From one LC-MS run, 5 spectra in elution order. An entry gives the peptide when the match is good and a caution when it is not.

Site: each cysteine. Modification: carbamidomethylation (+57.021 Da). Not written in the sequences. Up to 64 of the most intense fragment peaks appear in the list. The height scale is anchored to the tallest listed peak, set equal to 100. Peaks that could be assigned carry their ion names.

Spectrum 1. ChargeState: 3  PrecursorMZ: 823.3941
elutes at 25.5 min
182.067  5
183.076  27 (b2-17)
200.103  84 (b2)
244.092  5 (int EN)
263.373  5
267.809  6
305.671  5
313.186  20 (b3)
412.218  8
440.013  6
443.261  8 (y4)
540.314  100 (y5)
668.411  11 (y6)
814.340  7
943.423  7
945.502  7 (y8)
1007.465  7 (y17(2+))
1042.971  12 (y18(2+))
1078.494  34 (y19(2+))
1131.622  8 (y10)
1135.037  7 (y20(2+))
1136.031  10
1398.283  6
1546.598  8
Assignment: AQIAAENEEDEHSVNYKPPAQK (very likely)
Modified residues: none; Molecular formula: C105H162N30O39; Mass error: -0.4 ppm; Bonds covered: 9 of 21; Protein: Rho GDP-dissociation inhibitor 1 (ARHGDIA, P52565)

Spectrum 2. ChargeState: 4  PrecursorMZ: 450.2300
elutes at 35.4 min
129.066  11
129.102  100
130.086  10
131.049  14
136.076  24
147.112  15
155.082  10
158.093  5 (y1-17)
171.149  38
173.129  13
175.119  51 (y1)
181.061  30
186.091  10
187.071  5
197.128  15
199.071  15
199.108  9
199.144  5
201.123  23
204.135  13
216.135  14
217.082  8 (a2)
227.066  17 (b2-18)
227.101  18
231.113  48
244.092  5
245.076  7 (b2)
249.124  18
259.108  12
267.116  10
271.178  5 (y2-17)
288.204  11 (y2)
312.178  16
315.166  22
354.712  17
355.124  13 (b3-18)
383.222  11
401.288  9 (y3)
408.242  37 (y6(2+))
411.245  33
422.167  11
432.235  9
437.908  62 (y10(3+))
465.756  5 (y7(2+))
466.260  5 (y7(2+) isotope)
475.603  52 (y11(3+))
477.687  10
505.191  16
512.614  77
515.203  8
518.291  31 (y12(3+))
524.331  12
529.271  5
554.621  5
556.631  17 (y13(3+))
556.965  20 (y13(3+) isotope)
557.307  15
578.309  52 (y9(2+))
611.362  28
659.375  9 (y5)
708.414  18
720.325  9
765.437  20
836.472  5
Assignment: EDQIRPQDREELLR isolated at M+1 (toss-up); or EDQ[Deamidated]IRPQDREELLR (long shot); or EDQIRPQ[Deamidated]DREELLR (long shot)
Protein: Band 3 anion transport protein (SLC4A1, P02730)

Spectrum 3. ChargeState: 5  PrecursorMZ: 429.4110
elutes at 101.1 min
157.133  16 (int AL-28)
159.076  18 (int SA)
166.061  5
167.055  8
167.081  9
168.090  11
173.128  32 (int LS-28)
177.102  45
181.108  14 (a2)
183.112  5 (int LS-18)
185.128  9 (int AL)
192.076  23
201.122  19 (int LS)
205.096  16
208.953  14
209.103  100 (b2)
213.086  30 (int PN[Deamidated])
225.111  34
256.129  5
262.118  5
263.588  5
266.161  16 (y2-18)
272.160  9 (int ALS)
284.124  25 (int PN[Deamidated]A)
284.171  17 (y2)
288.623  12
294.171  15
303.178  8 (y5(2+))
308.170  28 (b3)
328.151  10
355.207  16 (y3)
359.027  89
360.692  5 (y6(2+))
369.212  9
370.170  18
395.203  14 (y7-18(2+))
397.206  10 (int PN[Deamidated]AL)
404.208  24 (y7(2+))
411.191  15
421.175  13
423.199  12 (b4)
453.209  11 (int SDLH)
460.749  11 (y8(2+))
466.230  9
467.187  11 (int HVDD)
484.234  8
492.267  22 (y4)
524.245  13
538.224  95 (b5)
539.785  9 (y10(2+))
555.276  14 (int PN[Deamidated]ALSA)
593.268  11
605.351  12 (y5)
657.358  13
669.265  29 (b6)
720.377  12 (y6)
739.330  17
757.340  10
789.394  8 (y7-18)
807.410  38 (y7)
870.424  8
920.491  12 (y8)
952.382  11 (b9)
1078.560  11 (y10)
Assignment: AHVDDMPN[Deamidated]ALSALSDLHAHK (near certain)
Modified residues: deamidation on N8; Molecular formula: C91H143N27O31S; Mass error: +1.0 ppm; Bonds covered: 14 of 19; Protein: Hemoglobin subunit alpha (HBA1, P69905)

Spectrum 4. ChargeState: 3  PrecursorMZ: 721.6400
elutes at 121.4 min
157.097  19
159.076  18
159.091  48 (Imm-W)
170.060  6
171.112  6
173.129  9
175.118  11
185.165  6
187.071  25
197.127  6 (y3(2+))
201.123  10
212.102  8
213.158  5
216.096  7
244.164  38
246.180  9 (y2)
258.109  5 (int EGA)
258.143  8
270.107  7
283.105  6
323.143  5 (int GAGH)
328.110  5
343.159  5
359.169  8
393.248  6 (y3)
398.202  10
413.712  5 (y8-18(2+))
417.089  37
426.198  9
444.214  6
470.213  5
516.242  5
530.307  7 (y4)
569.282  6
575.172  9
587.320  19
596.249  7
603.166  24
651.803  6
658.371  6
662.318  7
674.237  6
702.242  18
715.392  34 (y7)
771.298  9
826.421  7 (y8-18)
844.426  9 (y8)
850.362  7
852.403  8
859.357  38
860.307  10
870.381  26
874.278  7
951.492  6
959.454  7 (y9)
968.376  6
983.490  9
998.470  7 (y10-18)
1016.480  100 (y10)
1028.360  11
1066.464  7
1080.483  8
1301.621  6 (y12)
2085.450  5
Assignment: [Acetyl]-TGEPCCDWVGDEGAGHFVK (very likely)
Modified residues: acetylation on the N-terminus; Molecular formula: C92H131N25O32S2; Mass error: +6.9 ppm; Bonds covered: 8 of 18; Protein: 6-phosphogluconate dehydrogenase, decarboxylating (PGD, P52209)

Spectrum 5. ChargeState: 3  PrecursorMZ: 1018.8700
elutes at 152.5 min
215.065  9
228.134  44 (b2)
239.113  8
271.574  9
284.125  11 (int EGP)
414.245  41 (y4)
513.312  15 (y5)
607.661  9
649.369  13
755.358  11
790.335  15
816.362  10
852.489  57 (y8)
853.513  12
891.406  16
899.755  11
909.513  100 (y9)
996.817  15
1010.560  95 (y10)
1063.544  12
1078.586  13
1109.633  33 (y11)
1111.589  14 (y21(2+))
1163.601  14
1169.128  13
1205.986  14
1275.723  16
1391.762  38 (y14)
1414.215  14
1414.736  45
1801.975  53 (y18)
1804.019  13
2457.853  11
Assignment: NIGGAGSYIYEKPLAEGPQVTGPIEVPAAR (very likely)
Modified residues: none; Molecular formula: C137H216N36O43; Mass error: +2.0 ppm; Bonds covered: 10 of 29; Protein: Cysteine-rich protein 2 (CRIP2, P52943)

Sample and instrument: Organism(s): Homo sapiens. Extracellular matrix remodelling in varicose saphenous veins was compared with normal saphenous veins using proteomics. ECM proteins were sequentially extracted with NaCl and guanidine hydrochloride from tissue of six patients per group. Experimental condition: material: saphenous vein tissue; clinical group: normal saphenous vein; extract: 0.5 M NaCl extract. Ion dissociation was performed by HCD.